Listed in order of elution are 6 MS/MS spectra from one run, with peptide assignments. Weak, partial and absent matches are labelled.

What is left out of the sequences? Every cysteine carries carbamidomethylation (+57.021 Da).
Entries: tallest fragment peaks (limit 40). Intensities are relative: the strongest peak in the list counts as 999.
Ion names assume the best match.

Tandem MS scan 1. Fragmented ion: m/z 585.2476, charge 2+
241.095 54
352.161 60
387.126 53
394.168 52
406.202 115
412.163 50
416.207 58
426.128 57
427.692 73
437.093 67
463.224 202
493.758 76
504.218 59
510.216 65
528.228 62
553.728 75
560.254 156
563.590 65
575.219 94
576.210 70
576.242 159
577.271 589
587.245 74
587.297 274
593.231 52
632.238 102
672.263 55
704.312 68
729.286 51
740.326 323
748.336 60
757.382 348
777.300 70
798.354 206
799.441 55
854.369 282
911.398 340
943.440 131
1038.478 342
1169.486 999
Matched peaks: 406.202 y4, 463.224 y5, 577.271 y7, 740.326 y8, 854.369 y10, 427.692 y10++, 911.398 y11, 528.228 y13++, 593.231 b8, 241.095 b4-H2O, 412.163 b7-H2O, 575.219 b8-H2O, 632.238 b9-H2O, 576.242 p-H2O++, 1169.486 p
Candidate sequences:
1. GGGSGGGYGGGSGSR	firm, 99%
Modifications: none
Theoretical neutral mass: 1168.4857 Da
Bonds covered: 7 of 14

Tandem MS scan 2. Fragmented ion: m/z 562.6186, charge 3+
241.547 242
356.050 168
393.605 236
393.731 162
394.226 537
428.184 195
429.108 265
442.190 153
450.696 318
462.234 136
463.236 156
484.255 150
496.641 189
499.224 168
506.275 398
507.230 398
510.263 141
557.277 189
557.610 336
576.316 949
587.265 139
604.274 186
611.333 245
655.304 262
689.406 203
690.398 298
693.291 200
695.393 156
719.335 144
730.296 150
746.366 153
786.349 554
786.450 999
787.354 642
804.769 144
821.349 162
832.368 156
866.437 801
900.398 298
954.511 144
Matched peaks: 576.316 y6, 689.406 y7, 786.450 y8, 393.731 y8++, 786.349 b9, 900.398 b10, 450.696 b10++, 499.224 b11++, 507.230 b6-H2O, 442.190 b10-NH3++, 484.255 PLAMA internal
Candidate sequences:
1. AAHGSTFGGNPLAMAVGK	tentative, 60%

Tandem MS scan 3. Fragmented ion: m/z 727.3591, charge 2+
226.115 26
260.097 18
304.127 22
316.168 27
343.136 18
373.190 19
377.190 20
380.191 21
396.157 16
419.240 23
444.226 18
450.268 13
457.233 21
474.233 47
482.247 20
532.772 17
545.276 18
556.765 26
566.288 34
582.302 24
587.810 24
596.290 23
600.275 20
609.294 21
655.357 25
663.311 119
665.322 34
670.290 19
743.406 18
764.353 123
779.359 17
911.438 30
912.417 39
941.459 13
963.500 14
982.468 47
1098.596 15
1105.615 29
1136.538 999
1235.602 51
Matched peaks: 663.311 y6, 764.353 y7, 911.438 y8, 982.468 y9, 1136.538 y11, 1235.602 y12, 609.294 y12-H2O++, 474.233 PGAFT internal
Candidate sequences:
1. FAVPGAFTPTCSAK	good, 90%
Modifications: only the fixed ones
Theoretical neutral mass: 1452.7071 Da
Bonds covered: 6 of 13

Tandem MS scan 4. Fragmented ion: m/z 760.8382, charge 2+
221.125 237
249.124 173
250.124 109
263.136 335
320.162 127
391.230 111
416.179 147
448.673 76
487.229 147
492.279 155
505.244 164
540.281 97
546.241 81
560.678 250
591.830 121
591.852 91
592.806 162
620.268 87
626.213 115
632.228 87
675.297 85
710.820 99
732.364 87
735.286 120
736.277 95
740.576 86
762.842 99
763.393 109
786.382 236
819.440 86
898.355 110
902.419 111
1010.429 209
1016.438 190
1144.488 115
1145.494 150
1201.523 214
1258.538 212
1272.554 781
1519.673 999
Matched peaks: 263.136 y2, 391.230 y3, 492.279 y4, 786.382 y6, 1016.438 y8, 1144.488 y10, 1201.523 y11, 1272.554 y12, 249.124 b2, 320.162 b3, 505.244 b6, 620.268 b7, 735.286 b8, 898.355 b9, 1258.538 b12, 487.229 b6-H2O, 221.125 a2, 1145.494 y10 13C
Candidate sequences:
1. TFAGGADDYMTKPF	firm, 99%
Modifications: none
Theoretical neutral mass: 1519.6653 Da
Bonds covered: 10 of 13

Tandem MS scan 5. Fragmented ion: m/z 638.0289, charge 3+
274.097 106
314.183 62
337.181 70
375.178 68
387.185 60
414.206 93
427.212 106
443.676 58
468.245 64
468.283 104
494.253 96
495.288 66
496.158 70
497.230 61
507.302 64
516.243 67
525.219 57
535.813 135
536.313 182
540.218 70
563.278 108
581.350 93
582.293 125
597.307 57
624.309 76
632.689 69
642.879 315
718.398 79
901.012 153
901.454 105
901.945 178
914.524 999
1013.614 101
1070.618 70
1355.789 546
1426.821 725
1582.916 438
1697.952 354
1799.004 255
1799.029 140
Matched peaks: 581.350 y5, 914.524 y8, 507.302 y9++, 1070.618 y10, 535.813 y10++, 642.879 y12++, 1355.789 y13, 1426.821 y14, 1582.916 y16, 1697.952 y17, 1799.004 y18, 387.185 b4, 468.245 b5-H2O
Candidate sequences:
1. ITDGVAALTGVPVHIVHGR	firm, 99%
Modifications: none
Theoretical neutral mass: 1911.0690 Da
Bonds covered: 11 of 18

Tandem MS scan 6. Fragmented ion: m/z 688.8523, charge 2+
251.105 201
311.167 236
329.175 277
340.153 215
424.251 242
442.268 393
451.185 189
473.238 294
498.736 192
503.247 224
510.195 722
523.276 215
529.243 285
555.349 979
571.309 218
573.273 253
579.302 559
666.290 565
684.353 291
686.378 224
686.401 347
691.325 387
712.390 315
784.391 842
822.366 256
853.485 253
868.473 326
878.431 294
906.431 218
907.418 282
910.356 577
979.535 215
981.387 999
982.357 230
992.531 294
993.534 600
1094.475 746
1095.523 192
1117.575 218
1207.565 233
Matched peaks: 503.247 y5, 691.325 y7, 822.366 y8, 442.268 b4, 555.349 b5, 686.401 b6, 311.167 b3-H2O, 424.251 b4-H2O
Candidate sequences:
1. NTLIIMTSNLGAE	fair, 75%

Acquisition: Species: Caulobacter vibrioides NA1000. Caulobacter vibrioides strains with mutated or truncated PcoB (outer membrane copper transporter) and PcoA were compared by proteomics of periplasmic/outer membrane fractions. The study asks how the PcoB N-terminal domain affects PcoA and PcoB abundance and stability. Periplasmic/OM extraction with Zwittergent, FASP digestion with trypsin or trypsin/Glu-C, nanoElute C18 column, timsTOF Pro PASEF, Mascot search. Protease used: trypsin. Mass spectrometer: timsTOF Pro.